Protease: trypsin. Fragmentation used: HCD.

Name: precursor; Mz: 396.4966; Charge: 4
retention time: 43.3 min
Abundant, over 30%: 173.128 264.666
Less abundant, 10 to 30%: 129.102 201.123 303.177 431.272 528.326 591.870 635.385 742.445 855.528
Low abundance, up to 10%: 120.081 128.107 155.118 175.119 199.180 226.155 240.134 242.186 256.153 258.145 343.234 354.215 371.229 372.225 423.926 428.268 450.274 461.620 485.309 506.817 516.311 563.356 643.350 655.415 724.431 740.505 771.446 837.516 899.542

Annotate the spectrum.
175.119 -> y1 +R; 303.177 -> y2 +Q; 431.272 -> y3 +K; 528.326 -> y4 +P; 264.666 -> y4++; 643.350 -> y5 +D; 771.446 -> y6 +K; 899.542 -> y7 +K; 450.274 -> y7++; 506.817 -> y8++ +L; 563.356 -> y9++ +L; 591.870 -> y10++ +G; 635.385 -> y11++ +S; 423.926 -> y11+++; 461.620 -> y12+++ +L; 201.123 -> b2 +SL; 256.153 -> y4-NH3++; 173.128 -> a2; 226.155 -> internal PK; 240.134 -> internal LSG-H2O; 242.186 -> internal LK; 258.145 -> internal LSG; 354.215 -> internal PKQ; 371.229 -> internal LLSG; 372.225 -> internal KKD; 485.309 -> internal LKKD

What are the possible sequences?
SLLSGLLKKDPKQR (very strong, 99%)

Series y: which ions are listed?
y1, y2, y3, y4, y5, y6, y7, y8, y9, y10, y11 and y12.

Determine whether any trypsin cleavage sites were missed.
Number missed: 3, directly after K8, K9 and K12.